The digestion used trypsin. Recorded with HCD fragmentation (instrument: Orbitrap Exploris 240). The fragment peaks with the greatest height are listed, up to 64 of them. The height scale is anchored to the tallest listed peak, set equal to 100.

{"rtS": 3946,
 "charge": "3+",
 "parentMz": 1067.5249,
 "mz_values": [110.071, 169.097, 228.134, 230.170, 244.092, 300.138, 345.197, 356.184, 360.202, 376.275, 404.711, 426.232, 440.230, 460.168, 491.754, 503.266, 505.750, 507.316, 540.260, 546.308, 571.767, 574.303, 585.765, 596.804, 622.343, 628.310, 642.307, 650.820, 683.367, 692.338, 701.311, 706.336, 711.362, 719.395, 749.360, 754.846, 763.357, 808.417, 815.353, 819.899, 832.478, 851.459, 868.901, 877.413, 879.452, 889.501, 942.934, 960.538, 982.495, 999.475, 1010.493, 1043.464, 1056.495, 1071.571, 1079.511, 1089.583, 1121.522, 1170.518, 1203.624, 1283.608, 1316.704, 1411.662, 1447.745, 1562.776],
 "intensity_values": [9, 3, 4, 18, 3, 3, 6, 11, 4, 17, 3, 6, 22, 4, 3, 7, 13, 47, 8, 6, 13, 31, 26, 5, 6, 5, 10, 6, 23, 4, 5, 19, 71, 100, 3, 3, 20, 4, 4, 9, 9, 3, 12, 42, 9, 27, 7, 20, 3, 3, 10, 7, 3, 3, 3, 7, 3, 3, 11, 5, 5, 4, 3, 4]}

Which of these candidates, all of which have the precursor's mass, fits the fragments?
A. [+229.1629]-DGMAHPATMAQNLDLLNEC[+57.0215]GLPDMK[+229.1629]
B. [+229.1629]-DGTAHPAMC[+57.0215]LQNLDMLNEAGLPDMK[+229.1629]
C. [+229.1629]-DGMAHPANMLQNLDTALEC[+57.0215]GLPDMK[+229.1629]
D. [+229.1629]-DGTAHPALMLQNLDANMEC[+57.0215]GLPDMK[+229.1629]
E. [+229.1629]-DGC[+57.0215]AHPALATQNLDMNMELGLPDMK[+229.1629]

Answer: B
b and y ions matched to peaks: 10 for A, 36 for B, 8 for C, 16 for D and 8 for E.

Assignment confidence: very strong, 99%
Peak labels:
- 110.071: imm H
- 169.097: int. PA
- 228.134: int. NL
- 230.170: whole tag
- 244.092: int. NE
- 300.138: int. PAM
- 345.197: b1
- 356.184: b5 2+
- 360.202: y4 2+
- 376.275: y1
- 404.711: b6 2+
- 440.230: b7 2+
- 460.168: int. PAMC[+57.0215]
- 503.266: b3
- 505.750: b8 2+
- 507.316: y2
- 546.308: a4
- 574.303: b4
- 585.765: b9 2+
- 622.343: y3
- 642.307: b10 2+
- 683.367: a5
- 701.311: int. PAMC[+57.0215]LQ
- 706.336: b11 2+
- 711.362: b5
- 719.395: y4
- 754.846: b12-NH3 2+
- 763.357: b12 2+
- 808.417: b6
- 819.899: b13 2+
- 832.478: y5
- 851.459: a7
- 868.901: b14-NH3 2+
- 877.413: b14 2+
- 879.452: b7
- 889.501: y6
- 942.934: b15 2+
- 960.538: y7
- 982.495: a8
- 999.475: b16 2+
- 1010.493: b8
- 1056.495: b17 2+
- 1071.571: y8-H2O
- 1089.583: y8
- 1170.518: b9
- 1203.624: y9
- 1283.608: b10
- 1316.704: y10
- 1411.662: b11
- 1447.745: y11
- 1562.776: y12